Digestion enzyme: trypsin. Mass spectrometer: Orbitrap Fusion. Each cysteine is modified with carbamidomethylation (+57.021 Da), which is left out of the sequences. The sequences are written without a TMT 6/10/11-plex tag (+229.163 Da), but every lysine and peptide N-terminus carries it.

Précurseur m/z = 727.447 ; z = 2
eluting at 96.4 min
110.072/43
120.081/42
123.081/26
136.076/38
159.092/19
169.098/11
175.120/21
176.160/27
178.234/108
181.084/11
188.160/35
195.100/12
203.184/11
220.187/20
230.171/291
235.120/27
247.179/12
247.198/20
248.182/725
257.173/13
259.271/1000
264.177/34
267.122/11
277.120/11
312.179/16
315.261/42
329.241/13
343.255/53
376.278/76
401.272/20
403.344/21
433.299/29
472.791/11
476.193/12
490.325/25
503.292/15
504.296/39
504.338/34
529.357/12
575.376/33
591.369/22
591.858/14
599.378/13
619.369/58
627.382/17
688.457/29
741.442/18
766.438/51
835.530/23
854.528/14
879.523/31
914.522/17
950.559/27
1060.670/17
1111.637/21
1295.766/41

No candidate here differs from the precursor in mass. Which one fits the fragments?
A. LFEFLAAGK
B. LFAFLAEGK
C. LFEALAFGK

A (LFEFLAAGK).

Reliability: confident, 99%
Matched peaks:
230.171	tag ion
376.278	y1
619.369	b3
343.255	b1
766.438	b4
315.261	a1
120.081	imm F
504.338	y3
575.376	y4
879.523	b5
433.299	y2
688.457	y5
950.559	b6
490.325	b2
835.530	y6
591.369	a3
1111.637	y8